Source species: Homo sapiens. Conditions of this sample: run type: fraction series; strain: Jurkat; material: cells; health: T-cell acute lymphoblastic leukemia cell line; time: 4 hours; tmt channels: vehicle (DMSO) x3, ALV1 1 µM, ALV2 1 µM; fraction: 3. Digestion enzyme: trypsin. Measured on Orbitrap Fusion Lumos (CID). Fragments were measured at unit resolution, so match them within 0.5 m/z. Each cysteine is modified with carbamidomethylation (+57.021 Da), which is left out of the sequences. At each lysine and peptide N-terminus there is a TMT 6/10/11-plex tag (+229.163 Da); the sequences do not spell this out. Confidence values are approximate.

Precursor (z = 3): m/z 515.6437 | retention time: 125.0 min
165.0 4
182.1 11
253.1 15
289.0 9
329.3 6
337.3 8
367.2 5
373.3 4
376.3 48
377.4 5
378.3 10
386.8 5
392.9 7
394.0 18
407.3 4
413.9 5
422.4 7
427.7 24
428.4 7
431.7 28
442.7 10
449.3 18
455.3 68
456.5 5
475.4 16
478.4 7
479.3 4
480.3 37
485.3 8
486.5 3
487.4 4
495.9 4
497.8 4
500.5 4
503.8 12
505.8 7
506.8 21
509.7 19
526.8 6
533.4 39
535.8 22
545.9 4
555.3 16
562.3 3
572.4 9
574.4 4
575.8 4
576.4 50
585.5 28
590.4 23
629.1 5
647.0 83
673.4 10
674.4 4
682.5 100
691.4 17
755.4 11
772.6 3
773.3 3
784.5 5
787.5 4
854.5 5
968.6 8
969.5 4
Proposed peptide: HLPPAALHLIAY, almost certain
Molecular formula: C72[13C]4H118N17[15N]O16; Precursor error: +1.0 ppm; Matched intensity: 47%; Bond coverage: 6 of 11; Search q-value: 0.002; Protein's organism: Homo sapiens; Order not fixed by the main ion series: P4-L9
What each peak is:
182.1,y1
253.1,y2
367.2,b1
394.0,b9³⁺
431.7,b10³⁺
455.3,b11³⁺
480.3,b2
509.7,parent-H2O³⁺
533.4,y10²⁺
647.0,b10²⁺
673.4,b11-H2O²⁺
682.5,b11²⁺
968.6,y9
969.5,y9 13C